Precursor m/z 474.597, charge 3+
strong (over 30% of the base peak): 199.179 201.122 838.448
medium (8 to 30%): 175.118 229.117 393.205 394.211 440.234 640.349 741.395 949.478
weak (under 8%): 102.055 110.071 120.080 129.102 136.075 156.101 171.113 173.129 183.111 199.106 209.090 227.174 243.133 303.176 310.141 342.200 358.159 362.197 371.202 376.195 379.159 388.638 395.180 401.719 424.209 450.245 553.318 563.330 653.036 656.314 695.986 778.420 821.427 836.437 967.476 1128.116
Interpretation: ILDIEPTSIHQR
Probability: 99%
PTMs: none | Formula: C62H104N18O20 | Explained intensity: 81% | Order not shown by the fragments: I4-E5
Labelled peaks:
m/z 838.448: y7
m/z 201.122: int SI
m/z 199.179: a2
m/z 229.117: int LD
m/z 949.478: y8-H2O
m/z 640.349: y5
m/z 741.395: y6
m/z 440.234: y3
m/z 175.118: y1
m/z 227.174: b2
m/z 110.071: imm. H
m/z 342.200: b3
m/z 303.176: y2
m/z 362.197: y6-H2O++
m/z 553.318: y4
m/z 371.202: y6++
m/z 243.133: int IE
m/z 102.055: imm. E
m/z 173.129: int SI-CO
m/z 183.111: int SI-H2O
m/z 171.113: int PT-CO
m/z 821.427: y7-NH3
m/z 358.159: int DIE
m/z 199.106: int PT

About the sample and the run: Digestion of the proteins employed trypsin. Data were collected on Q Exactive. Fragment peaks have been charge-reduced to 1+ wherever their charge could be determined.